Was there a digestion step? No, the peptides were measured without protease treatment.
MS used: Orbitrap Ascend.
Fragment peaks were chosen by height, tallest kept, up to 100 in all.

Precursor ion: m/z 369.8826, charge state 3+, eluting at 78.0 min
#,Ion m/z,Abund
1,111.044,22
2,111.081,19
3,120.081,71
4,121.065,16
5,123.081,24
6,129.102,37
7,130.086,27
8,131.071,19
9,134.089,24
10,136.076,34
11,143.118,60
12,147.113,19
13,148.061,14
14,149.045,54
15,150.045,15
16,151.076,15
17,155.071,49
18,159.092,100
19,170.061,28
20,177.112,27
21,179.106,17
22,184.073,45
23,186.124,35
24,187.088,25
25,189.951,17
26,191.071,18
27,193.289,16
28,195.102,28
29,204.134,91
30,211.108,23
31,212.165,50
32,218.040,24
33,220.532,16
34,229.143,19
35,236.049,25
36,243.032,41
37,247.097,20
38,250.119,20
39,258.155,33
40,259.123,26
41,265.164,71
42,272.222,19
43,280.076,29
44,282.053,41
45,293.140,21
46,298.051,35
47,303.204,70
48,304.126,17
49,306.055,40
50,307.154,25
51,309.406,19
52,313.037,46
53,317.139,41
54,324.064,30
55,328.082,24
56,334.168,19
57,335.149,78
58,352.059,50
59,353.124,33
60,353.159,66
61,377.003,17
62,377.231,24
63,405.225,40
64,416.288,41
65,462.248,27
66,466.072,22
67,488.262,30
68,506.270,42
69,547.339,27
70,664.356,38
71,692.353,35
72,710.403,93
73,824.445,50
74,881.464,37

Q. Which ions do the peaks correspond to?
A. 120.081 imm. F | 129.102 y(1)-H2O | 130.086 y(1)-NH3 | 147.113 y(1) | 159.092 imm. W | 186.124 y(2)-H2O | 204.134 y(2) | 258.155 b(2) | 303.204 y(3) | 377.231 a(3) | 405.225 b(3) | 416.288 y(4) | 488.262 b(4)-H2O | 506.270 b(4) | 664.356 a(5) | 692.353 b(5)

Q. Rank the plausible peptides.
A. RTFTWLVGK 0.99

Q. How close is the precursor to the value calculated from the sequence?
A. Theory gives m/z 369.8818; the error is then +2.1 ppm.

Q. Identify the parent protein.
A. Unconventional myosin-Ic (MYO1C, O00159), residues 388 to 396.

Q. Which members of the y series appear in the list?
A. y1, y2, y3 and y4.

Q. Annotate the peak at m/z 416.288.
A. The m/z 416.288 peak is y(4), meaning the last 4 residues (LVGK), charge 1+.